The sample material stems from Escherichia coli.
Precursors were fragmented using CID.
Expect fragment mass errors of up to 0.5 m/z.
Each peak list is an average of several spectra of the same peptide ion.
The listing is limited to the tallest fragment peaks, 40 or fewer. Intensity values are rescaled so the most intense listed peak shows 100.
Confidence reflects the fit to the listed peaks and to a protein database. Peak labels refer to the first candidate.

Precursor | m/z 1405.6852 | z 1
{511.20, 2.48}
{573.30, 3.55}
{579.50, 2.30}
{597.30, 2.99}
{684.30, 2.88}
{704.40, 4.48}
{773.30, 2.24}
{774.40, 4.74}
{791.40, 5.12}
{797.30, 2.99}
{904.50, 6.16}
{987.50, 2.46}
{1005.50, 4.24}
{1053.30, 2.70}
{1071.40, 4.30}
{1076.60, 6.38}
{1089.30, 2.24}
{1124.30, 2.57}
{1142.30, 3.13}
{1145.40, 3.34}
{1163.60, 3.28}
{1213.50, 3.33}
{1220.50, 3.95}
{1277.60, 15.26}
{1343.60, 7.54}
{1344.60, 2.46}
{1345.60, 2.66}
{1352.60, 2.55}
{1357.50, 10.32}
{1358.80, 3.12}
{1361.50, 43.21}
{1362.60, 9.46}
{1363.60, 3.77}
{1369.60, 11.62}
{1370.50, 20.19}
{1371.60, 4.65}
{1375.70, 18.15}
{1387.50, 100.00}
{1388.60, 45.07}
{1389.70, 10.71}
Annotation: {"y8": 791.40, "y9 +L": 904.50, "y10 +T": 1005.50, "y11 +A": 1076.60, "y12 +S": 1163.60, "y14 +GG": 1277.60, "b8-H2O": 597.30, "b9-H2O": 684.30, "prec-H2O": 1387.50}
Interpretation: AGGGSATLSMGQAAAR
Probability: 0.99
Mods: none | Theoretical neutral mass: 1404.6780 Da | Source protein: Malate dehydrogenase (mdh, P61889) | Order not fixed by the main ion series: A1-G2, S9-R16